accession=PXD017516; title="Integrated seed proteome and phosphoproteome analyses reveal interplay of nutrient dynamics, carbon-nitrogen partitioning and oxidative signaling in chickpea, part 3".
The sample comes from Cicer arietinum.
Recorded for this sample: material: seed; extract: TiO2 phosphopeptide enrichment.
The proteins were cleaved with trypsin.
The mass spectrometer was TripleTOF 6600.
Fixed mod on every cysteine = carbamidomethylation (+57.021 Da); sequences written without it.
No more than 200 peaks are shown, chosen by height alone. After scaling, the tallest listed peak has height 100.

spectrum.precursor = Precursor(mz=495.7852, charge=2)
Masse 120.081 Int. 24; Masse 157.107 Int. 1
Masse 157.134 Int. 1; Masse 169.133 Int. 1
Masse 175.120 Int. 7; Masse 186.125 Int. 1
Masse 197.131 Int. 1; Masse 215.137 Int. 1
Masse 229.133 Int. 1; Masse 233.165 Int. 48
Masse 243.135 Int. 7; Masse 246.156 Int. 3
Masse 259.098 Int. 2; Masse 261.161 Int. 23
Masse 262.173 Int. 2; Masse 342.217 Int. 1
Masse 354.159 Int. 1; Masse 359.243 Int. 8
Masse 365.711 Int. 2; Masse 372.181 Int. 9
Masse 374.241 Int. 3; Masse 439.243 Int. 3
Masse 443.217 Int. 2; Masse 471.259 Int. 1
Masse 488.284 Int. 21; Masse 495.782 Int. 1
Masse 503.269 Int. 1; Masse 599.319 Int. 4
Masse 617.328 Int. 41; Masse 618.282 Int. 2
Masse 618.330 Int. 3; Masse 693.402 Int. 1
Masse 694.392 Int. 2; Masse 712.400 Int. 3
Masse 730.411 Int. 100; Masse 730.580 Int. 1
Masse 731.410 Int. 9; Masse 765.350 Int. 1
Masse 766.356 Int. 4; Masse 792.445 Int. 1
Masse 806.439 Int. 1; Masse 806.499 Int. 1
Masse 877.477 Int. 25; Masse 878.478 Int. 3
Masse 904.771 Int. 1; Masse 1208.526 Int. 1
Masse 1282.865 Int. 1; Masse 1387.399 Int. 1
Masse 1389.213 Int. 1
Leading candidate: LFLEEIAR (99%)
Modified residues: none; Molecular formula: C46H75N11O13; Calculated mass: 989.5546 Da; Backbone bonds with an ion: 7 of 7; From protein: UDP-glucose 4-epimerase (LOC101510169, A0A1S2YFK8); Residues: 162-169; Species: Cicer arietinum; Precursor neutral mass: 989.556 Da
Interpreted peaks: 175.120 y1 | 246.156 y2 | 359.243 y3 | 488.284 y4 | 617.328 y5 | 730.411 y6 | 365.711 y6^2+ | 877.477 y7 | 439.243 y7^2+ | 261.161 b2 | 374.241 b3 | 157.107 y1-H2O | 229.133 y2-NH3 | 342.217 y3-NH3 | 471.259 y4-NH3 | 599.319 y5-H2O | 712.400 y6-H2O | 233.165 a2 | 495.782 precursor^2+ | 243.135 LE internal | 443.217 EEIA internal | 120.081 imm. F | 618.330 y5 iso1 | 731.410 y6 iso1 | 878.478 y7 iso1